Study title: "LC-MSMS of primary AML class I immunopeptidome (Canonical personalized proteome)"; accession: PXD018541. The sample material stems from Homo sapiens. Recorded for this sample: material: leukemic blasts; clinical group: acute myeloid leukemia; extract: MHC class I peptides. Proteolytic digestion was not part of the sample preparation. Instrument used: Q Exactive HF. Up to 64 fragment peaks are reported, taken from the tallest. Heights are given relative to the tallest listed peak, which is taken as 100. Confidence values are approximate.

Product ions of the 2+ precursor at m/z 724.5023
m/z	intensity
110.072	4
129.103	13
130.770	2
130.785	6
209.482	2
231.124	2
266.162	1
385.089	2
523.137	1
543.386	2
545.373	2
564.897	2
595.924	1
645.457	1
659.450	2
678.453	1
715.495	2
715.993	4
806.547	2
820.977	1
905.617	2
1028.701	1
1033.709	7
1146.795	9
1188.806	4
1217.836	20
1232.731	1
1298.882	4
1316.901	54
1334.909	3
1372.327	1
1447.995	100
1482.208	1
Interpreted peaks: 543.386 (y5), 266.162 (b2 +KH), 678.453 (b5 +KRK), 806.547 (b6 +K), 905.617 (b7 +V), 1033.709 (b8 +K), 1146.795 (b9 +L), 1217.836 (b10 +A), 1316.901 (b11 +V), 564.897 (b9-H2O 2+), 1298.882 (b11-H2O), 715.495 (p-H2O 2+), 715.993 (p-NH3 2+), 1447.995 (p), 110.072 (immonium H)
Likeliest peptide: KHKRKKVKLAVL (99%)
Modified residues: none | Formula: C67H126N22O13 | Monoisotopic mass: 1446.9875 Da | Mass error: +1.8 ppm | Matched intensity: 82% | From protein: Ubiquitin-ribosomal protein eS31 fusion protein (RPS27A, P62979)